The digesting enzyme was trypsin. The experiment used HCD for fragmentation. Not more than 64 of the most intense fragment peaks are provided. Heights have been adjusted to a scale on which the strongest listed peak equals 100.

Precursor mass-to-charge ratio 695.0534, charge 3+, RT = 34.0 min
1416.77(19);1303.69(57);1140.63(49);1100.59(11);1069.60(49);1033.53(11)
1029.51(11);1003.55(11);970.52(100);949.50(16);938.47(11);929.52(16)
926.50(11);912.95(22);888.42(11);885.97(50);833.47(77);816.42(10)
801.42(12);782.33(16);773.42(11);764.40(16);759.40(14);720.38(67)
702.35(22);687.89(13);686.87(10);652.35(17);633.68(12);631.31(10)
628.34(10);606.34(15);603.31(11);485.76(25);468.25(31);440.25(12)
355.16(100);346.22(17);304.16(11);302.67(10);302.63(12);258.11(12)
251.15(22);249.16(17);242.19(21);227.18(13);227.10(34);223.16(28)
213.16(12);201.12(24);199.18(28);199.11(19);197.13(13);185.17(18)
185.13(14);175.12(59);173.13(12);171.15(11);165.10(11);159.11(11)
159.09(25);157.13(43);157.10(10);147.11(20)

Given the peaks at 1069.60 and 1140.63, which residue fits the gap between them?
gap=71.03; residue=alanine (A); residue mass=71.04

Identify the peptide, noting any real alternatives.
ALKPEQIYAVHINNGFLR
Reliability: almost certain, 99%
Alternative assignments: none

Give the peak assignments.
- y1, 175.12
- y5, 606.34
- y6, 720.38
- y7, 833.47
- y8, 970.52
- y8++, 485.76
- y9, 1069.60
- y10, 1140.63
- y11, 1303.69
- y11++, 652.35
- y12, 1416.77
- y15++, 885.97
- y16+++, 633.68
- b2, 185.13
- y13-NH3++, 764.40
- b4-NH3++, 197.13
- b8-NH3, 926.50
- a2, 157.13
- PE-CO internal, 199.11
- HI-CO internal, 223.16
- PE internal, 227.10
- LK internal, 242.19
- HI internal, 251.15
- EQ internal, 258.11
- PEQ internal, 355.16
- PEQI internal, 468.25
- PEQIY internal, 631.31
- PEQIYA internal, 702.35